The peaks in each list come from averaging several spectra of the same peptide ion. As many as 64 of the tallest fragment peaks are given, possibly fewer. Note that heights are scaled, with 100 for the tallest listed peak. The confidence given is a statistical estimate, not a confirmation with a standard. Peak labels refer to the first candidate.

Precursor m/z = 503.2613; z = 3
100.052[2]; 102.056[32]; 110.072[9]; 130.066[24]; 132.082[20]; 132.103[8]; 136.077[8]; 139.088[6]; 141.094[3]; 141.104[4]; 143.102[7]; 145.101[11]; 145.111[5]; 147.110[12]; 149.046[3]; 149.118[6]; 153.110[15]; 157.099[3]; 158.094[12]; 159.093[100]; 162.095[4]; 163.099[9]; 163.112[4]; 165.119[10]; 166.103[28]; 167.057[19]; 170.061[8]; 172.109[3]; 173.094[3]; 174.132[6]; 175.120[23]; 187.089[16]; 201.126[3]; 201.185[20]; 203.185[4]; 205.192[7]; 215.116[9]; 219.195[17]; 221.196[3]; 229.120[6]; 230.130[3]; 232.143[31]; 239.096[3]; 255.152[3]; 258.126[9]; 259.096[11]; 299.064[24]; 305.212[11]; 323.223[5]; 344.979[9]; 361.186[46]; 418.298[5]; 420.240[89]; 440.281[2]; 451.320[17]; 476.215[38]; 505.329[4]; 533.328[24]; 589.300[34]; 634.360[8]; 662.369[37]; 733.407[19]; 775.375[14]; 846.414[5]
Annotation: 159.093 = immonium W | 420.240 = b1 | 361.186 = y3 | 476.215 = y4 | 662.369 = b3 | 589.300 = y5 | 102.056 = immonium E | 232.143 = y2 | 533.328 = b2 | 175.120 = y1 | 733.407 = b4 | 775.375 = y6 | 158.094 = y1-NH3 | 305.212 = tag ion | 258.126 = AW internal | 215.116 = y2-NH3 | 229.120 = LD internal | 846.414 = y7 | 505.329 = a2 | 230.130 = AW-CO internal | 201.126 = LD-CO internal
Hits:
  [+304.2054]-DIEAWLDEGR	99%
Theoretical neutral mass: 1506.7621 Da; Cleavages seen: 9 of 9; Protein match: dCTP deaminase (dcd, P28248); Residues: 7-16; Organism: Escherichia coli; Order not fixed by the main ion series: none

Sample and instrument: Species of origin: Escherichia coli. Fragmentation type: HCD.